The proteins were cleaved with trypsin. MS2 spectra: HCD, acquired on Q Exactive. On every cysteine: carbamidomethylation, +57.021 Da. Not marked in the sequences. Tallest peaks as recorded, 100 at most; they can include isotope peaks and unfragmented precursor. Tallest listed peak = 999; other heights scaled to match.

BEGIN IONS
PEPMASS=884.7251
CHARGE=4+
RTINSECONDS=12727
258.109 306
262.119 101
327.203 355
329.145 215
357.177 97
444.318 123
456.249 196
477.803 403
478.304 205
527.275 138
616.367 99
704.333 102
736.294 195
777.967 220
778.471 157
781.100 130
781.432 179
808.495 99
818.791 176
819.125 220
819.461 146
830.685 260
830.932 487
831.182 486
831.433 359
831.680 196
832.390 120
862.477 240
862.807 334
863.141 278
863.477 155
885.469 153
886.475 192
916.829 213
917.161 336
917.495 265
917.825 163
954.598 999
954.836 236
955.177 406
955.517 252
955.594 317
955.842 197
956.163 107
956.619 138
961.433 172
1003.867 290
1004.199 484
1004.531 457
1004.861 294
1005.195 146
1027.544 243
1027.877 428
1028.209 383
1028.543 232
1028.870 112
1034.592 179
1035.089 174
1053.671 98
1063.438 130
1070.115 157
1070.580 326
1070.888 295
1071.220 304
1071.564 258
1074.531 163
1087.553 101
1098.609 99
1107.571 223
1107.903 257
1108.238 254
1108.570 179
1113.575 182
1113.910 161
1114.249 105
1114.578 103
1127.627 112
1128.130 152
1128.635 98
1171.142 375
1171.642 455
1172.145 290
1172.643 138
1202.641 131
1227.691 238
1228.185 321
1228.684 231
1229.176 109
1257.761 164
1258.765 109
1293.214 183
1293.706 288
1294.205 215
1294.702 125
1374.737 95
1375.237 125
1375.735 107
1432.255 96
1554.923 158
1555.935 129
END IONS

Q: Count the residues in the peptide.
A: Residue count: 33.

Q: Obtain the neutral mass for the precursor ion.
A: 3534.871 Da, from (m/z − 1.00728) × 4.

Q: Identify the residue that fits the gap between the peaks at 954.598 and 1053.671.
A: A difference of 99.073 is observed; it matches valine (V), residue mass 99.068.

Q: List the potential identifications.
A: VVQEAFNYMLSDAAQDKAPSLGFVPLKGDILAK
Estimated probability: 90%

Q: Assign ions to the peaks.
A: 954.598 is y9, 1004.199 is y28+++ 13C, 1004.531 is y28+++ 13C2, 1171.642 is y23++ 13C, 1027.877 is y29+++ 13C, 955.177 is y27+++ 13C, 477.803 is y9++, 1028.209 is y29+++ 13C2, 1171.142 is y23++, 327.203 is b3, 917.161 is y26+++ 13C, 862.807 is y25+++ 13C, 1228.185 is y24++ 13C, 258.109 is int QE, 1004.861 is y28+++ 13C3, 1003.867 is y28+++, 1172.145 is y23++ 13C2, 1293.706 is y25++ 13C, 863.141 is y25+++ 13C2, 917.495 is y26+++ 13C2, 955.517 is y27+++ 13C2, 1027.544 is y29+++, 862.477 is y25+++, 1227.691 is y24++, 954.836 is y27+++, 1028.543 is y29+++ 13C3, 1228.684 is y24++ 13C2, 777.967 is y15++, 819.125 is y24+++ 13C, 329.145 is int QEA, 1294.205 is y25++ 13C2, 916.829 is y26+++, 478.304 is y9++ 13C, 456.249 is b4, 1293.214 is y25++, 1034.592 is y20++, 781.432 is y23+++ 13C, 818.791 is y24+++, 1035.089 is y20++ 13C, 1257.761 is y12, 917.825 is y26+++ 13C3, 1554.923 is y15, 1070.115 is y21++, 778.471 is y15++ 13C, 863.477 is y25+++ 13C3, 1128.130 is y22++ 13C, 819.461 is y24+++ 13C2, 1172.643 is y23++ 13C3, 527.275 is b5, 781.100 is y23+++, 1555.935 is y15 13C, 1294.702 is y25++ 13C3, 1375.237 is y26++ 13C, 444.318 is y4, 1127.627 is y22++, 1229.176 is y24++ 13C3, 1258.765 is y12 13C, 1375.735 is y26++ 13C2, 262.119 is int FN, 616.367 is y6, 1053.671 is y10, 1128.635 is y22++ 13C2, 357.177 is int VQE, 1374.737 is y26++

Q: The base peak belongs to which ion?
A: The annotation at m/z 954.598 is y9, which stands for the last 9 residues (PLKGDILAK), charge 1+.

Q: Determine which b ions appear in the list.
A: b3, b4 and b5.

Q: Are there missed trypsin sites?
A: Missed sites: 2, after K17 and K27.